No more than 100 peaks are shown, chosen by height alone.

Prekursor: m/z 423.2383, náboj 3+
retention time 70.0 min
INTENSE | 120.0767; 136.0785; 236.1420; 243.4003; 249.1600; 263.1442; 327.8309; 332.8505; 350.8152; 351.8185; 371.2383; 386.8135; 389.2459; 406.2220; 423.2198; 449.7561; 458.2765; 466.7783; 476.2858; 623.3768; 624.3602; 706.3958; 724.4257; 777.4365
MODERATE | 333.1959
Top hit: VYIPATFSTLR, 90%
Theoretical neutral mass: 1266.6972 Da | Error: -3.3 ppm | Matched intensity: 32% | Bonds covered: 3 of 10 | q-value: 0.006 | Source protein: Uncharacterized protein (Cgl0762, Q8NSB4) | Protein positions: 3-13 | Neutral mass: 1266.693 Da
Identified fragments: imm Y at 136.0785 | b2 at 263.1442 | y3-H2O at 371.2383 | y3 at 389.2459 | y4-H2O at 458.2765 | y4 at 476.2858 | y6-H2O at 706.3958 | y7-H2O at 777.4365

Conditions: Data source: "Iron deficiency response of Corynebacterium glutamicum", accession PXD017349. Taxon: Corynebacterium glutamicum ATCC 13032. Proteins were digested with trypsin. Spectrometer: TripleTOF 6600.